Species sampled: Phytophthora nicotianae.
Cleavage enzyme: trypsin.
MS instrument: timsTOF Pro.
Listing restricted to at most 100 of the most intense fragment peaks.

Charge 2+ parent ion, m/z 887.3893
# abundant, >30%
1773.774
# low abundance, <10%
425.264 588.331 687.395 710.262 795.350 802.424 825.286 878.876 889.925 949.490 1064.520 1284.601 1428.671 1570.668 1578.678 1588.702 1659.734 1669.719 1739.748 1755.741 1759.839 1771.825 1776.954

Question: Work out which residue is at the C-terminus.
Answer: R = arginine.

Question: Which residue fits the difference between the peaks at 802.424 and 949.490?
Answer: Gap of 147.066 observed, consistent with residue mass 147.068 for phenylalanine (F).

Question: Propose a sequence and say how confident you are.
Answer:
1) NAC(cam)GSGYDFDVYLHR [confident]

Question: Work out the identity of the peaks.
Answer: 425.264 [y(3)+], 588.331 [y(4)+], 687.395 [y(5)+], 802.424 [y(6)+], 949.490 [y(7)+], 1064.520 [y(8)+], 1284.601 [y(10)+], 1428.671 [y(12)+], 1588.702 [y(13)+], 1659.734 [y(14)+], 710.262 [b(7)+], 825.286 [b(8)+], 1570.668 [y(13)-H2O+], 878.876 [p-NH3++], 1773.774 [p+]

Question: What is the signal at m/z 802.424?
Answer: The ion at m/z 802.424 is y(6)+, corresponding to the last 6 residues (DVYLHR), charge 1+.

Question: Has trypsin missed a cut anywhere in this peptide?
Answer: None.